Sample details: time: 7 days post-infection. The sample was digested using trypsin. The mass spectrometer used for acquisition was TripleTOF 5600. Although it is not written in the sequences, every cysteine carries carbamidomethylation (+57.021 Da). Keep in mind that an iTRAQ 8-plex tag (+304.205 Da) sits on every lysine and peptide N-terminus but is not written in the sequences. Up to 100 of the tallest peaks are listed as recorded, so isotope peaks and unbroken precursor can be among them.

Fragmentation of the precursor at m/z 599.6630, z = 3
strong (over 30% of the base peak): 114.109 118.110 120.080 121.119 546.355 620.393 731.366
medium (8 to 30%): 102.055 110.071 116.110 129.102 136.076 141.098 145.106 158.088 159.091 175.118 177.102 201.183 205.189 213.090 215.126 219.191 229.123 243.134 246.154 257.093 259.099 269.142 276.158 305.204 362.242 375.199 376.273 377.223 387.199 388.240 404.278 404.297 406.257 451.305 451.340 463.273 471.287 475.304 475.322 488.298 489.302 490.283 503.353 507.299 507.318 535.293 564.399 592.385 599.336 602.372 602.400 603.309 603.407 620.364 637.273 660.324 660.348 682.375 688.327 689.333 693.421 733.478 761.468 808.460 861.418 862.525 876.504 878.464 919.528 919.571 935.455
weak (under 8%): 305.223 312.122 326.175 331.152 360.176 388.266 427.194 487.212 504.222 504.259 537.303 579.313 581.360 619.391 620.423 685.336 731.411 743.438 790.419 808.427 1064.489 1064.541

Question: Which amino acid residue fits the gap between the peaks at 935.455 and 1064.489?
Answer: The residue matching the gap of 129.034 is glutamate (E), residue mass 129.043.

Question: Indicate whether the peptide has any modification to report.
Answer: No reportable modification.

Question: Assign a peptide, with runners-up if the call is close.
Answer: TTLLEGFAGVEEAR
Posterior probability: 99%
Competing matches: none found

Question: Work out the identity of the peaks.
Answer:
m/z 102.06: immonium E
m/z 114.11: reporter ion
m/z 116.11: reporter ion
m/z 118.11: reporter ion
m/z 121.12: reporter ion
m/z 175.12: y1
m/z 246.15: y2
m/z 375.20: y3
m/z 406.26: b1
m/z 487.21: y4-NH3
m/z 489.30: b2-H2O
m/z 507.30: b2
m/z 592.39: a3
m/z 602.37: b3-H2O
m/z 603.31: y5
m/z 620.39: b3
m/z 660.32: y6
m/z 731.37: y7
m/z 733.48: b4
m/z 861.42: y8-NH3
m/z 862.53: b5
m/z 919.53: b6
m/z 935.46: y9
m/z 1064.49: y10

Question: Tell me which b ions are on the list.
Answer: b1, b2, b3, b4, b5 and b6.